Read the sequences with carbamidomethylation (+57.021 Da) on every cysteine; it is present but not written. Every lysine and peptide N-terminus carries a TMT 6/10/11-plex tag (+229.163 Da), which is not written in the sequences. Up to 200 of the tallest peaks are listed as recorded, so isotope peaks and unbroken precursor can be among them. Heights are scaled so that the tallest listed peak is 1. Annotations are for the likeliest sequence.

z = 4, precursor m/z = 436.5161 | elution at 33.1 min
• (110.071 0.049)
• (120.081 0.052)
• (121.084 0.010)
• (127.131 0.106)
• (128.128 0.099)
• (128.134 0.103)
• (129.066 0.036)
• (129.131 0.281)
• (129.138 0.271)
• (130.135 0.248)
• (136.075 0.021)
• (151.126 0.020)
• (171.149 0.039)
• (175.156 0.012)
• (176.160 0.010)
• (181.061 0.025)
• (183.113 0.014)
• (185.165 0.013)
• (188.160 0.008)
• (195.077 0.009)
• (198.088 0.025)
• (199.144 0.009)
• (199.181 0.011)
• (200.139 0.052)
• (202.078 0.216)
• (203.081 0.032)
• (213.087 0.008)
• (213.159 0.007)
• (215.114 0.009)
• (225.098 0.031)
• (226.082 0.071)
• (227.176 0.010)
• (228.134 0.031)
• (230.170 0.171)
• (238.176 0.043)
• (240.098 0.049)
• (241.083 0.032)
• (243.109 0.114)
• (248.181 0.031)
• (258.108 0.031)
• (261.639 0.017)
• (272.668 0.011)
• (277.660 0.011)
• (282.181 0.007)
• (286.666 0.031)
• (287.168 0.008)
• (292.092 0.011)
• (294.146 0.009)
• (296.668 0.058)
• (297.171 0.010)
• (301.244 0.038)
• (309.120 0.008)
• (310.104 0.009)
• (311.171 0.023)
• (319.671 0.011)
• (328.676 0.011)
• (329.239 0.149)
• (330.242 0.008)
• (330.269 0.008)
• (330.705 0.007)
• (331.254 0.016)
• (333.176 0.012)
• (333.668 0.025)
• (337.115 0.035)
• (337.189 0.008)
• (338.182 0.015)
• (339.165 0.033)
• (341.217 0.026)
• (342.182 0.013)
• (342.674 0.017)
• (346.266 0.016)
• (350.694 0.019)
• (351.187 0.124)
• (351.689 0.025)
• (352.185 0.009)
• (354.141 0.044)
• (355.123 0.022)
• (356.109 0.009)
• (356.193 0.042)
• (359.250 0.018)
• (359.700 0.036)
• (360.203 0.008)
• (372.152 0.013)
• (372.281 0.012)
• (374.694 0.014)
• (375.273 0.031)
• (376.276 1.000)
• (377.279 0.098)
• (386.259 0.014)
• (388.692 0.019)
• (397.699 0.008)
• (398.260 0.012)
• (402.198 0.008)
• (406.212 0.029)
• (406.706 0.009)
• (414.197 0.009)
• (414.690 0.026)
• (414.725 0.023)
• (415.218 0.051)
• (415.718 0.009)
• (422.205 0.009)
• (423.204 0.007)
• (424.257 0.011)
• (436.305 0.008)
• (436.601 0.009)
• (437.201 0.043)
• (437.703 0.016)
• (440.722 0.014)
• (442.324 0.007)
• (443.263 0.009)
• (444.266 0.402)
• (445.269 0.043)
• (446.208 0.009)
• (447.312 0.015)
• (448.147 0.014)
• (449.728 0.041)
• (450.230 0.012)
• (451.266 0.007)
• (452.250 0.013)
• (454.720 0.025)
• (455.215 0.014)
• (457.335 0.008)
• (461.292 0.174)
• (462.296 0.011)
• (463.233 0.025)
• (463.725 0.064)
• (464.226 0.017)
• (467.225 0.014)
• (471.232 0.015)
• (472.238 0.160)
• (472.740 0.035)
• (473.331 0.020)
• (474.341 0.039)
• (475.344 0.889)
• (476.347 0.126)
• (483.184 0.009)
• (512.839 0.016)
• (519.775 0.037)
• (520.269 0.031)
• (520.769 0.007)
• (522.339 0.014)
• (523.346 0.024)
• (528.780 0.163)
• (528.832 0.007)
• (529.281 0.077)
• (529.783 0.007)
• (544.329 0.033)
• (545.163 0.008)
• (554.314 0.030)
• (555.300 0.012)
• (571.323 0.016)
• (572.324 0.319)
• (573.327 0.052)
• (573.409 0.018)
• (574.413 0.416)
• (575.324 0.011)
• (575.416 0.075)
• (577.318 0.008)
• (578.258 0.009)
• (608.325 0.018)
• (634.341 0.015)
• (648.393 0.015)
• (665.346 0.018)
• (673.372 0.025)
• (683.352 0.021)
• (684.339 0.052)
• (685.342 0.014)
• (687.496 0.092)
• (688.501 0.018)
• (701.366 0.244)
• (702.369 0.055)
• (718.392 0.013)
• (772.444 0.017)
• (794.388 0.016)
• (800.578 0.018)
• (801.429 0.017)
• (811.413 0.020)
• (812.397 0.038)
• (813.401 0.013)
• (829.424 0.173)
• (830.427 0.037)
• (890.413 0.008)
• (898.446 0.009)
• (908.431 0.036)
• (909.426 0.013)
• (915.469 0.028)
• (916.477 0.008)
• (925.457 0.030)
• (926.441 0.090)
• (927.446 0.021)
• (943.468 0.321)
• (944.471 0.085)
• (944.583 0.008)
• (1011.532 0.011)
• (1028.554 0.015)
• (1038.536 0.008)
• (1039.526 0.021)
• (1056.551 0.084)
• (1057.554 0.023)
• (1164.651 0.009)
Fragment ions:
ion	m/z
y1	376.28
y2	475.34
y2(2+)	238.18
y3	574.41
y4	687.50
y5	800.58
b1	329.24
b2	444.27
b3	572.32
b4	701.37
b5	829.42
b6	943.47
b7	1056.55
y1-17	359.25
y2-18	457.34
b3-18	554.31
b3-17	555.30
b4-18	683.35
b4-17	684.34
b5-18	811.41
b5-17	812.40
b6-18	925.46
b6-17	926.44
b7-18	1038.54
b7-17	1039.53
a1	301.24
a3	544.33
a4	673.37
a5	801.43
a6	915.47
a7	1028.55
internal-VV-28	171.15
internal-LV-28	185.17
internal-VV	199.14
internal-LL-28	199.18
internal-NL-28	200.14
internal-LV	213.16
internal-QN-28	215.11
internal-LL	227.18
internal-NL	228.13
internal-QE-18	240.10
internal-QN	243.11
internal-QE	258.11
internal-NLL	341.22
internal-EQN-18	354.14
internal-QNL	356.19
internal-EQN	372.15
intact tag	230.17
reporter	127.13
reporter	128.13
reporter	128.13
reporter	129.13
reporter	129.14
reporter	130.14
b1 isotope	330.24
y1 isotope	377.28
b2 isotope	445.27
y2 isotope	476.35
b3 isotope	573.33
y3 isotope	575.42
b4-17 isotope	685.34
y4 isotope	688.50
b4 isotope	702.37
b5-17 isotope	813.40
b5 isotope	830.43
a6 isotope	916.48
b6-17 isotope	927.45
b6 isotope	944.47
b7 isotope	1057.55
Possible sequences:
1. VDQEQNLLVVK: 0.99
Modifications: only the fixed ones
Formula: C72[13C]8H137N17[15N]2O23
Calculated mass: 1742.0344 Da
Share of listed intensity explained: 69%
Bonds covered: 10 of 10
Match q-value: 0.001

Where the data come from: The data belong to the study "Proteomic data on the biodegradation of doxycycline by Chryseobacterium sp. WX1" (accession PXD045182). Material from Chryseobacterium sp. P567 was analysed. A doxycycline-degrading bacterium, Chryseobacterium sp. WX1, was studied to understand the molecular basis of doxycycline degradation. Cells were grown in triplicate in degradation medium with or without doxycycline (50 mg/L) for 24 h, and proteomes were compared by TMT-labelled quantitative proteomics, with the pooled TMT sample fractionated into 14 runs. Conditions of this sample: strain: WX1; material: cells; time: 24 h; medium: doxycycline degradation medium. Proteins were proteolysed with trypsin. The spectra come from Orbitrap Exploris 480, and fragmentation was by HCD.